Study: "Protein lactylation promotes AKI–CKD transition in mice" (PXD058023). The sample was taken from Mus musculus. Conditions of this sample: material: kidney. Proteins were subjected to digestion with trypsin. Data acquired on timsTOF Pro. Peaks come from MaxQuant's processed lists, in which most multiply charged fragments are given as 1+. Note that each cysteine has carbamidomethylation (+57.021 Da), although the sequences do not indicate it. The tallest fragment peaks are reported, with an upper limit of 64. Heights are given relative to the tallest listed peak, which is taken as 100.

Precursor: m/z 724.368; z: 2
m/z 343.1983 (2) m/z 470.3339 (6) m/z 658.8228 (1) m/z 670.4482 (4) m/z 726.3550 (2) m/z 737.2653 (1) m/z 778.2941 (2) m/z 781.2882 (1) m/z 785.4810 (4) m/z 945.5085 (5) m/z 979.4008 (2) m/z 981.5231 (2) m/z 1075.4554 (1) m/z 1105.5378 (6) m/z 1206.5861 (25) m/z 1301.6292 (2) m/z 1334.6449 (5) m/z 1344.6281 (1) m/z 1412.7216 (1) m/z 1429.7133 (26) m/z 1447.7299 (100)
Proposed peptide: LQTCCDK[Lactyl]PLLK
Match confidence: 0.90
Molecular formula: C61H106N16O20S2
Theoretical neutral mass: 1446.7211 Da
Matched intensity: 82%
Cleavages seen: 9 of 10
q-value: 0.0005
Protein match: Albumin (Alb, P07724)
Species: Mus musculus
Peaks accounted for: 343.1983 [b3], 470.3339 [y4], 658.8228 [y10-H2O++], 670.4482 [y5], 778.2941 [b6], 785.4810 [y6], 945.5085 [y7], 1075.4554 [b8], 1105.5378 [y8], 1206.5861 [y9], 1301.6292 [b10], 1334.6449 [y10], 1447.7299 [precursor]